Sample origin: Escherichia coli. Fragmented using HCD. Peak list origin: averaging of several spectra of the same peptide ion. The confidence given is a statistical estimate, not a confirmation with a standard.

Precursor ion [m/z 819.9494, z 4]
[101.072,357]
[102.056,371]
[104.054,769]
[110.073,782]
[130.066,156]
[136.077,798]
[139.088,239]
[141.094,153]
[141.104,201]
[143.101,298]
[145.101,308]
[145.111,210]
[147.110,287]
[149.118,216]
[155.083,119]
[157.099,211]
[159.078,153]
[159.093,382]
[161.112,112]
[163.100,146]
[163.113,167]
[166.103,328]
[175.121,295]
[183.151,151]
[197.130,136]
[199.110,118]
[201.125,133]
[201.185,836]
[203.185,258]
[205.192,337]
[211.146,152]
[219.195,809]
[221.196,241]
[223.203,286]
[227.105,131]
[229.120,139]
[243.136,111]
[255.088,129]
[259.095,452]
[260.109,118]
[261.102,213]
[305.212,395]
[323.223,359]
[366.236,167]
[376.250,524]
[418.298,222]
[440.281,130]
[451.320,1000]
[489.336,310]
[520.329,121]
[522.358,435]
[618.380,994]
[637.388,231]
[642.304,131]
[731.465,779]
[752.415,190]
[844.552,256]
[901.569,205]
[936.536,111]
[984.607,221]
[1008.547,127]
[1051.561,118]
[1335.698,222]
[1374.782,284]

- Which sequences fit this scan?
  [+304.2054]-AIELLGTMQGGYNIHPLIDALDDAK[+304.2054]
Confidence: 99%
Not ruled out: n/a

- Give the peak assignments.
  y1 = 451.320, y2 = 522.358, y3 = 637.388, y4 = 752.415, y6 = 936.536, y7 = 1051.561, y10 = 1374.782, y16^2 = 1008.547, b1 = 376.250, b2 = 489.336, b3 = 618.380, b4 = 731.465, b5 = 844.552, b6 = 901.569, b7-H2O = 984.607, int. GT = 159.078, int. PL-CO = 183.151, int. ID-CO = 201.125, int. PL = 211.146, int. ID = 229.120, int. IE = 243.136, int. MQ = 260.109, Q immonium = 101.072, E immonium = 102.056, M immonium = 104.054, H immonium = 110.073, Y immonium = 136.077, whole tag = 305.212